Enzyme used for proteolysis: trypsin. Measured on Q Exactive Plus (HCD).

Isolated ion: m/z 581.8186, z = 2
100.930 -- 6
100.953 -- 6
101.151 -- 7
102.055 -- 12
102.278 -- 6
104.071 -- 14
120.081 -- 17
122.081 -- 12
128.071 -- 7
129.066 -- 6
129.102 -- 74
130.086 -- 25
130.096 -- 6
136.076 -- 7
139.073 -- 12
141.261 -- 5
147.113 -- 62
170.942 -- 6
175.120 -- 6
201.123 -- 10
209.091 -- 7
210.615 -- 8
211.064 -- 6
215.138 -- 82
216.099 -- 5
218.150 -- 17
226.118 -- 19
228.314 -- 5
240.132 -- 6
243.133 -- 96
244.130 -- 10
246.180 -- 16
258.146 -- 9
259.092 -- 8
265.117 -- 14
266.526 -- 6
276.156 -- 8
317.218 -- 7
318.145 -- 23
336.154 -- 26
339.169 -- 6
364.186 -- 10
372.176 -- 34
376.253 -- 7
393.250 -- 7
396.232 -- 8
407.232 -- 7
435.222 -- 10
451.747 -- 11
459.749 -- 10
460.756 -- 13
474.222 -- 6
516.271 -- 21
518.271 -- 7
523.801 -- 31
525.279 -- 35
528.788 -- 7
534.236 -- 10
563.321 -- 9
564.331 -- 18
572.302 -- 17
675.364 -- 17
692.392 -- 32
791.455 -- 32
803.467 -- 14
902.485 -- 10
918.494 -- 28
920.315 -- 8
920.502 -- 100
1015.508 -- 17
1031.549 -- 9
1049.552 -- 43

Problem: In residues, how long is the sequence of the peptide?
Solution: The peptide is 10 residues long.

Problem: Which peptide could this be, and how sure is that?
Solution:
* IEEVQSTTKK: firm, 99%

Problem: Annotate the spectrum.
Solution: 920.502 (y8), 243.133 (b2), 215.138 (a2), 129.102 (y1-18), 147.113 (y1), 1049.552 (y9), 525.279 (y9^2+), 372.176 (b3), 692.392 (y6), 791.455 (y7), 130.086 (y1-17), 516.271 (y9-18^2+), 564.331 (y5), 675.364 (y6-17), 460.756 (y8^2+), 102.055 (E immonium), 451.747 (y8-18^2+), 902.485 (y8-18), 1031.549 (y9-18), 259.092 (int. EE), 396.232 (y7^2+), 376.253 (y3), 216.099 (int. QS)

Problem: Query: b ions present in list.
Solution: b2 and b3.

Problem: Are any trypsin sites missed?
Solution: After K9; 1 in total.

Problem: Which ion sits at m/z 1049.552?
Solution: The ion observed at m/z 1049.552 is y9. It represents the last 9 residues (EEVQSTTKK), charge 1+.

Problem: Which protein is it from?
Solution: RuvB-like helicase (AXG93_2646s1170, A0A176W4Q7), residues 3 to 12.